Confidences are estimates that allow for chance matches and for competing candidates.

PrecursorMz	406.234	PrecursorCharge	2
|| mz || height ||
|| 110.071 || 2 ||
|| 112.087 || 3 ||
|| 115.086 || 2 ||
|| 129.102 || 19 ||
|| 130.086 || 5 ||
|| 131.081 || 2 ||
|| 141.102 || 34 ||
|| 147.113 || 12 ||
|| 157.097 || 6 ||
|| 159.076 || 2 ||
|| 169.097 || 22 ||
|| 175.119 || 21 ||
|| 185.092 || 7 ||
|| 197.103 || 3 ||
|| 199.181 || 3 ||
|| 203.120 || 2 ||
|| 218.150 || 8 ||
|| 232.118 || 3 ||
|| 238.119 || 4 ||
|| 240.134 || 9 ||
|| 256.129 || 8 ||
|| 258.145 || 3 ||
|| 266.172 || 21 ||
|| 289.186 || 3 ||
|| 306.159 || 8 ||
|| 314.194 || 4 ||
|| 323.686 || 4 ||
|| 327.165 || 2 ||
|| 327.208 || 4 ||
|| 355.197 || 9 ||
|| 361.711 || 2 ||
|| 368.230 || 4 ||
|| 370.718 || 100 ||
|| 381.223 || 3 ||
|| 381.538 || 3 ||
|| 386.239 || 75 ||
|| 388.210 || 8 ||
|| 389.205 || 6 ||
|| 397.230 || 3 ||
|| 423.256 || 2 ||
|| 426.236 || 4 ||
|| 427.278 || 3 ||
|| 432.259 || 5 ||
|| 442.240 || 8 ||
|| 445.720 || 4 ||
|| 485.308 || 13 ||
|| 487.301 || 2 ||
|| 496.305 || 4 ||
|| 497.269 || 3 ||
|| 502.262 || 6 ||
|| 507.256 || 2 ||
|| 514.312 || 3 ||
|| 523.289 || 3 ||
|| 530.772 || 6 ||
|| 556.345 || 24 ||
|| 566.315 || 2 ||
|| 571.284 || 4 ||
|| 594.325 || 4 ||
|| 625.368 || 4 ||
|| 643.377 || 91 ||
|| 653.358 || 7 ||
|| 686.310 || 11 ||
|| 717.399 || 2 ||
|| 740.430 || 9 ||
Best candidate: APSAVPAAK
Match confidence: strong, 90%
Chemical formula: C36H62N10O11 | Theoretical neutral mass: 810.4600 Da | Explained intensity: 74% | Protein match: Uncharacterized protein (Amuc_1656, B2UM31) | Location: 205-213 | Protein's organism: Akkermansia muciniphila | Order taken from the database: none
Assigned peaks: 147.113 is y1, 218.150 is y2, 289.186 is y3, 386.239 is y4, 485.308 is y5, 556.345 is y6, 643.377 is y7, 740.430 is y8, 370.718 is y8++, 169.097 is b2, 256.129 is b3, 327.165 is b4, 426.236 is b5, 523.289 is b6, 594.325 is b7, 129.102 is y1-H2O, 130.086 is y1-NH3, 368.230 is y4-H2O, 625.368 is y7-H2O, 361.711 is y8-H2O++, 238.119 is b3-H2O, 141.102 is a2, 397.230 is prec-H2O++, 131.081 is internal SA-CO, 157.097 is internal PS-CO, 159.076 is internal SA, 185.092 is internal PS, 240.134 is internal PAA, 258.145 is internal SAV, 355.197 is internal PSAV

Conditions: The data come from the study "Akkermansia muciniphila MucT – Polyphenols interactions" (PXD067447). Organism(s): Akkermansia muciniphila ATCC BAA-835. The sample: strain: MucT (ATCC BAA-835); material: cells; medium: basal medium; treatment: vehicle control; time: 21 h. Digest: trypsin. Note that the data were acquired on Orbitrap Exploris 480 with HCD fragmentation.